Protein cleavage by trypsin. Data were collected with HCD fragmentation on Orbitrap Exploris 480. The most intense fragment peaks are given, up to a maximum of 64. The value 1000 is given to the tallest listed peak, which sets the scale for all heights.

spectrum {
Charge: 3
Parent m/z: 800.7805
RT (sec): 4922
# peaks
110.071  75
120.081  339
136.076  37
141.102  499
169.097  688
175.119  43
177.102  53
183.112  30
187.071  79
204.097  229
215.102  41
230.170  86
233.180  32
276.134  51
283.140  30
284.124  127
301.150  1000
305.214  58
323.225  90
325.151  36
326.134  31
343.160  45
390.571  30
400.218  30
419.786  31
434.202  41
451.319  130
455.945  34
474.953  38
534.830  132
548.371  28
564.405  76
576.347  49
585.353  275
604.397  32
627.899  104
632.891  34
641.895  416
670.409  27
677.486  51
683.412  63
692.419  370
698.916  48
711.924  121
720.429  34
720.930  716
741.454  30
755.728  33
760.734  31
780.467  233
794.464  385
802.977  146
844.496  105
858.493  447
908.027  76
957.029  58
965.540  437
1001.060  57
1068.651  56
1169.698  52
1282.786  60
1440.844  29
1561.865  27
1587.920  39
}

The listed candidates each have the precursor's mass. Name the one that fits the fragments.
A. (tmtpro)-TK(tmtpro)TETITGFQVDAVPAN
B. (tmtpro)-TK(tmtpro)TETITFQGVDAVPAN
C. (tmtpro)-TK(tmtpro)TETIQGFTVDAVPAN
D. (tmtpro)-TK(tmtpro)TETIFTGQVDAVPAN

Choose A, (tmtpro)-TK(tmtpro)TETITGFQVDAVPAN. The b and y ions that match come to 19 for A, 15 for B, 14 for C and 16 for D.

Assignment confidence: 99%
Marked peaks: 120.081: immonium F, 141.102: int(PA-CO), 169.097: int(PA), 187.071: y2-NH3, 204.097: y2, 215.102: int(VD), 276.134: int(FQ), 283.140: y3-H2O, 284.124: y3-NH3, 301.150: y3, 305.214: cleaved tag, 343.160: int(QVD), 400.218: y4, 419.786: b2^2, 434.202: int(TGFQ), 534.830: b4^2, 576.347: b5-H2O^2, 585.353: b5^2, 632.891: b6-H2O^2, 641.895: b6^2, 683.412: b7-H2O^2, 692.419: b7^2, 711.924: b8-H2O^2, 720.930: b8^2, 794.464: b9^2, 858.493: b10^2, 908.027: b11^2, 957.029: b12-NH3^2, 965.540: b12^2, 1001.060: b13^2, 1068.651: b4, 1169.698: b5, 1282.786: b6, 1440.844: b8, 1587.920: b9